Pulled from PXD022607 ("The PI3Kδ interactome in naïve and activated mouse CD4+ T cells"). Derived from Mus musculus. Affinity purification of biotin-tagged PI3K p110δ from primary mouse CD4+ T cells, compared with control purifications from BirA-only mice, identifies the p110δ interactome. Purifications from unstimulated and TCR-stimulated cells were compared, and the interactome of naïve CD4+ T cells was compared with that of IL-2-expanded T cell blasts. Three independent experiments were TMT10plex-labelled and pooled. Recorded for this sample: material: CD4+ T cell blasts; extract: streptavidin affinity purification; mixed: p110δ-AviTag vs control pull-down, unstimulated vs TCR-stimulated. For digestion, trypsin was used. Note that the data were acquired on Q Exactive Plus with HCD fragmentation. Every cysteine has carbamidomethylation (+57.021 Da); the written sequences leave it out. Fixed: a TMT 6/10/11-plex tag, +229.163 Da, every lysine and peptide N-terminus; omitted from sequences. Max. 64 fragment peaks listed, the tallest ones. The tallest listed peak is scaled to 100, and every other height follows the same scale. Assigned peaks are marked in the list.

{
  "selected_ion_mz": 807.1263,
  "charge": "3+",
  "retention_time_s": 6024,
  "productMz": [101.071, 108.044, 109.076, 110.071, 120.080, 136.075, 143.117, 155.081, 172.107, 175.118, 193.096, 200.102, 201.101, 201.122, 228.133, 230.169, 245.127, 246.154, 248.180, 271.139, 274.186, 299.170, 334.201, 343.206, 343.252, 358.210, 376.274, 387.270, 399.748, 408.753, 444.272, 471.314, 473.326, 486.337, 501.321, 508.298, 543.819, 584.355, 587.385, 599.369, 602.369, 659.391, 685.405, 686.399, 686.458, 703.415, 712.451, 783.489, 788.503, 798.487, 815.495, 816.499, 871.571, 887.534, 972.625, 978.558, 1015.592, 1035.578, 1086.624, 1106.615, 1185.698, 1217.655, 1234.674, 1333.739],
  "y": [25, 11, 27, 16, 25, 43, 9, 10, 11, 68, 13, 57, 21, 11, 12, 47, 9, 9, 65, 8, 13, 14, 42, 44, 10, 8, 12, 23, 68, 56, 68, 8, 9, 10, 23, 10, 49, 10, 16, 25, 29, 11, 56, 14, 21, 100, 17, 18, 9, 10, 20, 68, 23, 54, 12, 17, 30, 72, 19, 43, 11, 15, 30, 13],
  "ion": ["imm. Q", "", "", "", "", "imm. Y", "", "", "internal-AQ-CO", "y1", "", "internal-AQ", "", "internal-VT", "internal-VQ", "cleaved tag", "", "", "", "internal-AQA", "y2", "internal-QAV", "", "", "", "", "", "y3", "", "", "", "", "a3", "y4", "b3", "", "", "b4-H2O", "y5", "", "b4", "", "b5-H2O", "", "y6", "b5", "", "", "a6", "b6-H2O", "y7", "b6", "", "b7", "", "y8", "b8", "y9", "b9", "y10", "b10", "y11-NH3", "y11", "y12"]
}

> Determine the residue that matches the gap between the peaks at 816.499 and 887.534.
Observed difference: 71.035. Matching residue: alanine (A). Residue mass: 71.037.

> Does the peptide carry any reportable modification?
Nope.

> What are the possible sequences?
1) TGLTTLAQAVQAGYEVTVLVR [99%]

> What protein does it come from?
Flavin reductase (NADPH) (Blvrb, Q923D2), residues 15 to 35.

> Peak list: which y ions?
y1, y2, y3, y4, y5, y6, y7, y8, y9, y10, y11 and y12.

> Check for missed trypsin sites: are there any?
No missed cleavages.

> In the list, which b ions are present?
b3, b4, b5, b6, b7, b8, b9 and b10.